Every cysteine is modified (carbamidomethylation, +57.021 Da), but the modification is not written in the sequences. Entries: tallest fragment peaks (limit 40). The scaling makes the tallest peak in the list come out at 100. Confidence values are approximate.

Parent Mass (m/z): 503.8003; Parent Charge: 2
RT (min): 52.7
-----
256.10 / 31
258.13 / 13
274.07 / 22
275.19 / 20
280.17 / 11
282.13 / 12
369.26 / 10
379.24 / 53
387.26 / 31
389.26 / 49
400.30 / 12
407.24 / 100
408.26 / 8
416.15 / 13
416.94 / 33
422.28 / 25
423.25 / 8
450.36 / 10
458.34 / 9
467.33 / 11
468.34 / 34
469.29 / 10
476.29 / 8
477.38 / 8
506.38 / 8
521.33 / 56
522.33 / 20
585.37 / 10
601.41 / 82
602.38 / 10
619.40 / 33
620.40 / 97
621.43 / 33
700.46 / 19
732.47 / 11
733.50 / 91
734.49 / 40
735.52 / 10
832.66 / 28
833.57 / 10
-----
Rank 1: SSVLVVFGAK - 0.99
Molecular formula: C47H79N11O13
Calculated mass: 1005.5859 Da
Precursor error: +0.2 ppm
Backbone bonds with an ion: 6 of 9
Source protein: Uncharacterized protein (TCDM_07430, V5AUM8)
Protein positions: 227-236
Observed mass: 1005.586 Da
Stretches of unproven order: G8-K10
Assigned peaks: b3-H2O at 256.10, y3-NH3 at 258.13, b3 at 274.07, y3 at 275.19, b4-H2O at 369.26, b4 at 387.26, y8++ at 416.94, y4 at 422.28, y4 iso1 at 423.25, a5 at 458.34, b5-H2O at 468.34, b5-H2O iso1 at 469.29, y5 at 521.33, y5 iso1 at 522.33, b6 at 585.37, y6 at 620.40, y6 iso1 at 621.43, b7 at 732.47, y7 at 733.50, y7 iso1 at 734.49, y8 at 832.66, y8 iso1 at 833.57

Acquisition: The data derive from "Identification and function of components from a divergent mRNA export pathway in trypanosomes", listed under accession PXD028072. The sample under study is from Trypanosoma cruzi Dm28c. Sample conditions: strain: Dm28c; treatment: pull-down bait TcSub2. The proteins had been digested by trypsin. Instrument | LTQ Orbitrap XL ETD. Fragment m/z values are accurate only to about 0.5.